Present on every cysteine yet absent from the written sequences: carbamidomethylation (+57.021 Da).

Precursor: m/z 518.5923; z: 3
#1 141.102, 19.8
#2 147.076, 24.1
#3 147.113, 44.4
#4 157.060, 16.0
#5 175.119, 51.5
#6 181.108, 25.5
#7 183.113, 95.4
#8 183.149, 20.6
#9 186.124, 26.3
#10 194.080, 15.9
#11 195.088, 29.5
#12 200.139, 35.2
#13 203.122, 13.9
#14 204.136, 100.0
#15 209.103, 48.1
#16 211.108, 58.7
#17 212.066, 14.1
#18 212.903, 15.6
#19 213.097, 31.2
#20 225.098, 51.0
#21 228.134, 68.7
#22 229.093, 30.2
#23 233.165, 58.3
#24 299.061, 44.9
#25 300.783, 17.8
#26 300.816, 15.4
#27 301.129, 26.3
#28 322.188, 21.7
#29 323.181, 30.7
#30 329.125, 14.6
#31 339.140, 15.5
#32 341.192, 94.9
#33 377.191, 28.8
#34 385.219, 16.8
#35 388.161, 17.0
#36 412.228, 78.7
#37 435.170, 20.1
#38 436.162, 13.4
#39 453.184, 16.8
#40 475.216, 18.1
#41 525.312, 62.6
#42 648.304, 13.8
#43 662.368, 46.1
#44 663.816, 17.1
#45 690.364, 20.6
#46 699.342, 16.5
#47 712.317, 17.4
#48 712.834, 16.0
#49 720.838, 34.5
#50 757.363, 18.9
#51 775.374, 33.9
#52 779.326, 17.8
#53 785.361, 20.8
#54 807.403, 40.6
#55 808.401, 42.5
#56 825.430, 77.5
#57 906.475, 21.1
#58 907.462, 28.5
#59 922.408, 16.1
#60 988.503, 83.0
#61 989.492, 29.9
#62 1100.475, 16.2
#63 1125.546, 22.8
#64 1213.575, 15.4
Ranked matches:
- LNNSHYYHLAHGK (secure)
Elemental formula: C70H100N22O19; Mass error: +1.0 ppm; Intensity explained: 58%; Bond coverage: 11 of 12; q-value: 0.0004; Protein: Dihydrolipoyl dehydrogenase, mitochondrial (Dld, Q6P6R2)
Assigned peaks:
147.113  y1
204.136  y2
341.192  y3
412.228  y4
525.312  y5
662.368  y6
825.430  y7
988.503  y8
1125.546  y9
663.816  y11^2
720.838  y12^2
228.134  b2
1213.575  b10
186.124  y2-H2O
323.181  y6-NH3^2
808.401  y7-NH3
211.108  b2-NH3
200.139  a2
181.108  AH-CO internal
195.088  HG internal
209.103  AH internal
225.098  SH internal
229.093  NN internal
301.129  HY internal
322.188  HLA internal
339.140  NSH internal
388.161  SHY internal
453.184  NNSH internal

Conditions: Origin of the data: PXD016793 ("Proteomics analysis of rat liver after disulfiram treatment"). Sample species: Rattus norvegicus. Recorded for this sample: strain: Sprague-Dawley; material: liver; treatment: none (standard diet alone); dose: 0 mg/kg body weight; medium: standard diet; time: 12 weeks. The proteins underwent trypsin digestion. Acquisition details: instrument Q Exactive, fragmentation HCD.